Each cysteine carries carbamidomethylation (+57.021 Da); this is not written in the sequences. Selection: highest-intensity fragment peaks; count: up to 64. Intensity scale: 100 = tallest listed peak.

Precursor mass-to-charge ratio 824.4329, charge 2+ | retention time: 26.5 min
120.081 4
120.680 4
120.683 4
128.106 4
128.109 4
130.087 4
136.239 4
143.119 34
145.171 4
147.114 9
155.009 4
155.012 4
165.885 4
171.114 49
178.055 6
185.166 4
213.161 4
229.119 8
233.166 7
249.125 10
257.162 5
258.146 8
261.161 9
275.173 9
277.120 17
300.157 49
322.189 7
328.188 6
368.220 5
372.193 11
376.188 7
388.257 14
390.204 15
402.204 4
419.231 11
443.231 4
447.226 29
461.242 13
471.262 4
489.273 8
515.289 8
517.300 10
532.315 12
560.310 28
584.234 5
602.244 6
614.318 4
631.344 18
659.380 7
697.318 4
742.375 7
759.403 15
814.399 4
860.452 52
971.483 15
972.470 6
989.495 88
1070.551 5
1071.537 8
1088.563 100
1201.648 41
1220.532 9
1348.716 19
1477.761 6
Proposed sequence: AVEFLVETQNELQK
Confidence in the match: 99%
Mods: none; Formula: C73H118N18O25; Precursor error: -0.2 ppm; Share of listed intensity explained: 86%; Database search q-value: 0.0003; Protein's organism: Kuenenia stuttgartiensis; Measured neutral mass: 1646.851 Da; Order not shown by the fragments: A1-V2
What each peak is: 147.114: y1, 275.173: y2, 388.257: y3, 517.300: y4, 631.344: y5, 759.403: y6, 860.452: y7, 989.495: y8, 1088.563: y9, 1201.648: y10, 1348.716: y11, 1477.761: y12, 171.114: b2, 300.157: b3, 447.226: b4, 560.310: b5, 659.380: b6, 130.087: y1-NH3, 257.162: y2-H2O, 258.146: y2-NH3, 614.318: y5-NH3, 742.375: y6-NH3, 971.483: y8-H2O, 972.470: y8-NH3, 1070.551: y9-H2O, 1071.537: y9-NH3, 143.119: a2, 419.231: a4, 532.315: a5, 185.166: internal LV-CO, 213.161: internal LV, 229.119: internal VE, 233.166: internal FL-CO, 249.125: internal EF-CO, 261.161: internal FL, 277.120: internal EF, 372.193: internal EFL-H2O, 376.188: internal VEF, 390.204: internal EFL, 489.273: internal VEFL, 120.081: imm. F

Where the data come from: In terms of species, the sample is from Candidatus Kuenenia stuttgartensis. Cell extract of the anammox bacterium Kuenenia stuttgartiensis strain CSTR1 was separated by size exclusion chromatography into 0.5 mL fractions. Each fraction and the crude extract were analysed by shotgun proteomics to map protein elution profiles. Sample conditions: run type: fraction series; strain: CSTR1; material: cell extract; extract: size exclusion fraction F3 (0.5 mL); fraction: F3. Peptides were generated by digestion with trypsin. Instrument used: Orbitrap Fusion. Fragmentation used: HCD.